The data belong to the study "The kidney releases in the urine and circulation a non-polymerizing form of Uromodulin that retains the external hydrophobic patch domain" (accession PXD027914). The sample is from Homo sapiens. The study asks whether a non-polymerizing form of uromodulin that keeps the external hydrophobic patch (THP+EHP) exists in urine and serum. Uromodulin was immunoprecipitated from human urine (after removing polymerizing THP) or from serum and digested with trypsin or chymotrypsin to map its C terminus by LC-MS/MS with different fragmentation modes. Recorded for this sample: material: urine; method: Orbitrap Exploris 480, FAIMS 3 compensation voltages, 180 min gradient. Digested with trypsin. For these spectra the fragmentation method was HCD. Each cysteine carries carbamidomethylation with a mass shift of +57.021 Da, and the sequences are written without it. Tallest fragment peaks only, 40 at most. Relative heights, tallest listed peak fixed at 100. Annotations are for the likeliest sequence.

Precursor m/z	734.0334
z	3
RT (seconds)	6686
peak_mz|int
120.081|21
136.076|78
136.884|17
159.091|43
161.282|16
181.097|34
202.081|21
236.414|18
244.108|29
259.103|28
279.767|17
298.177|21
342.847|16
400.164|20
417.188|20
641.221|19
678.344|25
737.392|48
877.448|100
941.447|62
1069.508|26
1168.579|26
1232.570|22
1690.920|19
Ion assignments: 737.392 y6, 941.447 y8 +GM(+15.99), 1069.508 y9 +Q, 1232.570 y10 +Y, 202.081 b2 +SN, 259.103 b3 +G, 877.448 y8-CH4SO, 1168.579 y10-CH4SO, 244.108 int GW, 298.177 int PTV, 136.076 imm Y, 159.091 imm W
Rank 1: SNGWILPTVYQGM(+15.99)YNAITR
Reliability: fairly confident
Theoretical neutral mass: 2199.0783 Da; Share of listed intensity explained: 68%; Bonds covered: 6 of 18; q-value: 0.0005; Source protein: Aldo-keto reductase family 7 member A3 (AKR7A3, O95154); Location: 159-177; Stretches of unproven order: S1-N2, W4-V9, G12-M13, Y14-R19